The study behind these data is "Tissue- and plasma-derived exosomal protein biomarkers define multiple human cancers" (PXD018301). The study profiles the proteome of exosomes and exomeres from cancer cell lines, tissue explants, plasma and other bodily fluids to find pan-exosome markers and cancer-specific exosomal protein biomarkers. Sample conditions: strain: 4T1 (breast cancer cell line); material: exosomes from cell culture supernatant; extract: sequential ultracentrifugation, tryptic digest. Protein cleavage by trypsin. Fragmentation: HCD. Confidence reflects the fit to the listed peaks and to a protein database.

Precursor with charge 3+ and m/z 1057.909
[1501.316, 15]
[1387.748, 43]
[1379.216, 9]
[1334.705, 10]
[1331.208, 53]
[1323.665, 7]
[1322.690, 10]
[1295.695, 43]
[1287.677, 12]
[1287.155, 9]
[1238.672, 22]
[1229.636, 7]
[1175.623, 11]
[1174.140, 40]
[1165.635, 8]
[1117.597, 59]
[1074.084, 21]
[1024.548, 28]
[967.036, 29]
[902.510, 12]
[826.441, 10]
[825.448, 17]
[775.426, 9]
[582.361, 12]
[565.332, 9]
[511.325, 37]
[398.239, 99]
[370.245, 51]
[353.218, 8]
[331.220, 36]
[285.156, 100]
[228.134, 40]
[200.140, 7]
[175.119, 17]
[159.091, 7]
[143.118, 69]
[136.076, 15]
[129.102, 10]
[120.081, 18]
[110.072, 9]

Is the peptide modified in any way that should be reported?
Yes. To report: carbamidomethylation on the N-terminus.

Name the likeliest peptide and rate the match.
(cam)-IGGILANELSVDEAALHAAVIAINEAIDRR
Confidence in the match: 0.90

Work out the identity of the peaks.
175.119 is y_1, 331.220 is y_2, 902.510 is y_17(2+), 967.036 is y_18(2+), 1024.548 is y_19(2+), 1074.084 is y_20(2+), 1117.597 is y_21(2+), 1174.140 is y_22(2+), 1238.672 is y_23(2+), 1295.695 is y_24(2+), 1331.208 is y_25(2+), 1387.748 is y_26(2+), 1501.316 is y_29(2+), 228.134 is b_2, 285.156 is b_3, 398.239 is b_4, 511.325 is b_5, 582.361 is b_6, 825.448 is b_8, 1165.635 is y_22-NH3(2+), 1322.690 is y_25-NH3(2+), 143.118 is a_1, 200.140 is a_2, 370.245 is a_4, 110.072 is Imm-H

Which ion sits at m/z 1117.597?
The signal at m/z 1117.597 is annotated y_21(2+): the last 21 residues (SVDEAALHAAVIAINEAIDRR), charge 2+.

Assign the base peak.
The ion b_3 gives the peak at m/z 285.156; it corresponds to the first 3 residues (IGG), charge 1+.